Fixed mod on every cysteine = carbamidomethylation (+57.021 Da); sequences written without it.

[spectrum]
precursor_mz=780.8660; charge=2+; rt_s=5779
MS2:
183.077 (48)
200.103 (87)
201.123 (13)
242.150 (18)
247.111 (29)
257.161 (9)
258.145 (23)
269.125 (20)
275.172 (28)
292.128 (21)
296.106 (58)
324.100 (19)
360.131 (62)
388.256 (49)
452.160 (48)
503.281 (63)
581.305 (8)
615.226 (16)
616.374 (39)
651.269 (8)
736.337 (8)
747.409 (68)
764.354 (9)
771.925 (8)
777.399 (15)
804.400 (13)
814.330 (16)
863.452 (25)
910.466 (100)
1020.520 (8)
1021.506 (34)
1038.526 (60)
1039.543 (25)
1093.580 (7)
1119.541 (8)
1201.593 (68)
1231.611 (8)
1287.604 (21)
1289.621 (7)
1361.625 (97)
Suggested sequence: AQCYQYMLDLQK
Assignment confidence: 0.99
Alternative assignments: none
Calculated mass: 1559.7112 Da
Order taken from the database: A1-Q2, Q11-K12
Explained peaks: 183.08 b2-NH3 | 200.10 b2 | 242.15 internal LQ | 257.16 y2-H2O | 258.15 y2-NH3 | 275.17 y2 | 292.13 internal YQ | 296.11 internal CY-CO | 324.10 internal CY | 360.13 b3 | 388.26 y3 | 452.16 internal QCY | 503.28 y4 | 615.23 internal CYQY | 616.37 y5 | 736.34 y11-H2O++ | 747.41 y6 | 814.33 b6 | 910.47 y7 | 1020.52 y8-H2O | 1021.51 y8-NH3 | 1038.53 y8 | 1201.59 y9 | 1361.63 y10

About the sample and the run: The sample derives from Homo sapiens. Sample conditions: run type: fraction series; material: cell lysate tryptic digest; method: 2D SCX-RP UHPLC-MS/MS, long gradients; fraction: SCX 20 mM salt step. Peptides were fragmented with HCD.